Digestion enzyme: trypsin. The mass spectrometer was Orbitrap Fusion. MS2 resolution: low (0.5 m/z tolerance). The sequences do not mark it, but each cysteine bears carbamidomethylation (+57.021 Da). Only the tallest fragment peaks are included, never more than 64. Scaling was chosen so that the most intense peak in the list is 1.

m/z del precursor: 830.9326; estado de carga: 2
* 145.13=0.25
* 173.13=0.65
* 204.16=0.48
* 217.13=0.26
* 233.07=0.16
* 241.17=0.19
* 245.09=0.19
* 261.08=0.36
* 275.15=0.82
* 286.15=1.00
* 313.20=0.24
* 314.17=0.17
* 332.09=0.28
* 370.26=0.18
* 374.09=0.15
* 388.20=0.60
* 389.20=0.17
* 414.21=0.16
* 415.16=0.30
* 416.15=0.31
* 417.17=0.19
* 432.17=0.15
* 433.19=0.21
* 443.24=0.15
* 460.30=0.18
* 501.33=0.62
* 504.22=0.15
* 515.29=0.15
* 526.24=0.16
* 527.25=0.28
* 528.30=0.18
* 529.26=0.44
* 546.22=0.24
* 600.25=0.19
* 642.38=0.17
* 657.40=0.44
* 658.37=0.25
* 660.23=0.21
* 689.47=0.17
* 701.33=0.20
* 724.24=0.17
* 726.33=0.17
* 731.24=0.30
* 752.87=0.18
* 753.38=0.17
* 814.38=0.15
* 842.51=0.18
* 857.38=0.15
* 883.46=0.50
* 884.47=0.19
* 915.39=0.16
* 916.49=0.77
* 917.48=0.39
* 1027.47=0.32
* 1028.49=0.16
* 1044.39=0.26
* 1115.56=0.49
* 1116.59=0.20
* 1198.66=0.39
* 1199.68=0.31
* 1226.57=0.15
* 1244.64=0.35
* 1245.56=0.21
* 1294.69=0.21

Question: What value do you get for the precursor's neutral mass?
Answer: Neutral mass = 2 × (m/z − 1.00728) = 1659.851 Da.

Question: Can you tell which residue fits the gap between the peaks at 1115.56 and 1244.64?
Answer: The distance between the peaks is 129.08, which fits the residue mass of glutamate (E), 129.04.

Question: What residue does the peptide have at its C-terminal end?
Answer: Lysine, K.

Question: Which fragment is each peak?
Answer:
145.13 a2+
173.13 b2+
204.16 y2+
275.15 y3+
286.15 b3+
370.26 y4-H2O+
388.20 y4+
415.16 y9++
417.17 b4+
501.33 y5+
546.22 b5+
600.25 y6+ or b6-NH3+
657.40 y7+
658.37 y7+ M+1
814.38 b8-H2O+
916.49 y10+
917.48 y10+ M+1
1044.39 b11-NH3+
1115.56 y12+
1116.59 y12+ M+1
1226.57 y13-H2O+
1244.64 y13+
1245.56 y13+ M+1

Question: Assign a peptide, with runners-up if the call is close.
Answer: {"TAIMEAQSGDGVLIAGK": "99%"}

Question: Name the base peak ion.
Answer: m/z 286.15: b3+, the first 3 residues (TAI), charge 1+.

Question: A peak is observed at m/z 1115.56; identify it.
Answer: The ion y12+ gives the peak at m/z 1115.56; it corresponds to the last 12 residues (AQSGDGVLIAGK), charge 1+.